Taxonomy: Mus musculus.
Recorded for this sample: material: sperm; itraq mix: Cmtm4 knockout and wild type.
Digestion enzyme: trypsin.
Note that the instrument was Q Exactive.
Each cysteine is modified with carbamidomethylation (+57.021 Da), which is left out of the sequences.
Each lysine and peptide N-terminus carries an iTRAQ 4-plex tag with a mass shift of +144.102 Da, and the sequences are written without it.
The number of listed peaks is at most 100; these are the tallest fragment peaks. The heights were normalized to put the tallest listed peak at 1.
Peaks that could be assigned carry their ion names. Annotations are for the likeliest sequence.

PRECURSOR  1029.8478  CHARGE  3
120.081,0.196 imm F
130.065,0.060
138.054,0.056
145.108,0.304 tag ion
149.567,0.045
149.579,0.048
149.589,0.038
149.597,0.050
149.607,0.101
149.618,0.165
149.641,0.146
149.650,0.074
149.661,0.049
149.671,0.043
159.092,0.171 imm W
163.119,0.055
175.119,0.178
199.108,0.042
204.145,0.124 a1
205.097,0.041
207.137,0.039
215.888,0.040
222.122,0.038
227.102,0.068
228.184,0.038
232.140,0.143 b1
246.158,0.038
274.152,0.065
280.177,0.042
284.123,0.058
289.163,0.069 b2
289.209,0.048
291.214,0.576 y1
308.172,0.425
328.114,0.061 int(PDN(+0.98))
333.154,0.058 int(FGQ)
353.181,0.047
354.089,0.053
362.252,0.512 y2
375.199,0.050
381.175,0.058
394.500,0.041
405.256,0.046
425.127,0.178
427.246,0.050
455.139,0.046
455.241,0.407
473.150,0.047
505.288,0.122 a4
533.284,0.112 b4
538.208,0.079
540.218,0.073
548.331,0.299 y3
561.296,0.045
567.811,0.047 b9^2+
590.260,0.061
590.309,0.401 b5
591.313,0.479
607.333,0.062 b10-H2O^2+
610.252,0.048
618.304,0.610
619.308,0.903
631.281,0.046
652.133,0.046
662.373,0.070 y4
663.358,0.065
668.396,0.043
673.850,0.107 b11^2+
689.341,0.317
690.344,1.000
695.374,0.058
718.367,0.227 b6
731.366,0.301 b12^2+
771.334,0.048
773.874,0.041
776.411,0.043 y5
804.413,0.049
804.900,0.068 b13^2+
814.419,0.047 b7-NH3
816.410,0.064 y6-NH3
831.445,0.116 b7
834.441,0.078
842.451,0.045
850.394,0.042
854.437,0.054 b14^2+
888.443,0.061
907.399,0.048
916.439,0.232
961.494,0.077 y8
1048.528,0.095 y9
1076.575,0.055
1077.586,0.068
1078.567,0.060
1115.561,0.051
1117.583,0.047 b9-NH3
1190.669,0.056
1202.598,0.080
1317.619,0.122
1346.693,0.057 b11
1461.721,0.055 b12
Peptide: SGPFGQIFRPDN(+0.98)FVFGQSGAGNNWAK [secure, 99%]
PTMs: deamidation on N12 | Share of listed intensity explained: 37% | Cleavages seen: 18 of 25 | Order not shown by the fragments: P3-F4, F8-R9, P10-D11, F15-Q17, G19-G21